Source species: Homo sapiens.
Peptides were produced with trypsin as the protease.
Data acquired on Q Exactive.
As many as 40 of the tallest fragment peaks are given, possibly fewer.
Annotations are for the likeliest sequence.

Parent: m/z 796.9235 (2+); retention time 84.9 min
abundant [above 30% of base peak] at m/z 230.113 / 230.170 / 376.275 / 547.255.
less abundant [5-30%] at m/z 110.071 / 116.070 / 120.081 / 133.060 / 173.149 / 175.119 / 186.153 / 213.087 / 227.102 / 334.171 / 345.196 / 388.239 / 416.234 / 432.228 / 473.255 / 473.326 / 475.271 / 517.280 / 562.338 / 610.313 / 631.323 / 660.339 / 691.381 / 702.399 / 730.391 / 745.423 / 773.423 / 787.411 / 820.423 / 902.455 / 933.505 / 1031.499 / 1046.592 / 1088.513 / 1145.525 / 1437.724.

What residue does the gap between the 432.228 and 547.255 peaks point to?
The spacing of 115.027 matches aspartate (D), whose residue mass is 115.027.

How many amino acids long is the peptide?
10 residues.

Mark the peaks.
y1 +K[+229.1629]	376.275
y3 +GE	562.338
y4 +E	691.381
y5 +E	820.423
y6 +L	933.505
y7 +I	1046.592
b2 +[+229.1629]-SD	432.228
b3 +D	547.255
b4 +I	660.339
b5 +L	773.423
b7 +EE	1031.499
a5	745.423
cleaved tag	230.170

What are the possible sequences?
[+229.1629]-SDDILEEGEK[+229.1629] [0.99]

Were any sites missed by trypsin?
None.

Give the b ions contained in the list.
b2, b3, b4, b5 and b7.

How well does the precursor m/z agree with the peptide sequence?
The computed m/z is 796.9246; the error is therefore -1.4 ppm.

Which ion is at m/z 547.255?
What appears at m/z 547.255 is b3, namely the first 3 residues (SDD), charge 1+.